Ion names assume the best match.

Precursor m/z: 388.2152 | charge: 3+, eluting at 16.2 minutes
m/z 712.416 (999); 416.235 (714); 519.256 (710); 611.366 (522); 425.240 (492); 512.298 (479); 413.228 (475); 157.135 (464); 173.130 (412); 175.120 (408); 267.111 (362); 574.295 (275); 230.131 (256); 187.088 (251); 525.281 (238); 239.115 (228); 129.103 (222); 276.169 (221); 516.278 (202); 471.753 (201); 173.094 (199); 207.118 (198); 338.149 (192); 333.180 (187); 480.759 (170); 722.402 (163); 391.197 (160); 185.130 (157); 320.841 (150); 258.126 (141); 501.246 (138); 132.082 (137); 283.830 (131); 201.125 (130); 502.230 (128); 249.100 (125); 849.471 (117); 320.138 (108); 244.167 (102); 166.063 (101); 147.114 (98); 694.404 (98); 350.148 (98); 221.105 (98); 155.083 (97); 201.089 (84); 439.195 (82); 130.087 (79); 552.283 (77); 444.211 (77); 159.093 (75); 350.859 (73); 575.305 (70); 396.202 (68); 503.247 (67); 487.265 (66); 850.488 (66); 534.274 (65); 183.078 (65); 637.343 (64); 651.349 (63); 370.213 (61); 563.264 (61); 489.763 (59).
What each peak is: 175.120 -> y1 +R | 276.169 -> y2 +T | 413.228 -> y3 +H | 207.118 -> y3++ | 512.298 -> y4 +V | 611.366 -> y5 +V | 712.416 -> y6 +T | 849.471 -> y7 +H | 425.240 -> y7++ | 283.830 -> y7+++ | 489.763 -> y8++ +E | 525.281 -> y9++ +A | 185.130 -> b2 +LA | 552.283 -> b5 +EHT | 651.349 -> b6 +V | 396.202 -> y3-NH3 | 694.404 -> y6-H2O | 416.235 -> y7-H2O++ | 480.759 -> y8-H2O++ | 516.278 -> y9-H2O++ | 534.274 -> b5-H2O | 157.135 -> a2 | 173.094 -> int(AE-CO) | 173.130 -> int(TV-CO) | 183.078 -> int(AE-H2O) | 201.089 -> int(AE) | 201.125 -> int(TV) | 221.105 -> int(HT-H2O) | 239.115 -> int(HT) | 249.100 -> int(EH-H2O) | 267.111 -> int(EH) | 320.138 -> int(AEH-H2O) | 338.149 -> int(AEH) | 439.195 -> int(AEHT)
Peptide matches:
1. LAEHTVVHTR [99%]
Share of listed intensity explained: 66%; Backbone bonds with an ion: 9 of 9; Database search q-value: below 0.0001; From protein: Zinc finger protein 91-like (LOC113507241, A0A7E5X0B4); Protein positions: 1320-1329; Neutral mass: 1161.624 Da; Residues whose order the peaks leave open: none

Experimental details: The sample comes from Trichoplusia ni. Complexes overexpressed in High Five cells, purified by HisTrap and size-exclusion chromatography; in-solution urea denaturation, DTT/IAA, digestion with trypsin, LysC or AspN (semi-specific N-terminal search); Orbitrap Exploris 480. Recorded for this sample: strain: High Five cells; material: purified recombinant human UBR4/KCMF1/CALM1 complex with copurified insect proteins; extract: HisTrap affinity and size-exclusion purification. Cleavage enzyme: trypsin. Instrument: Orbitrap Exploris 480; fragmentation: HCD.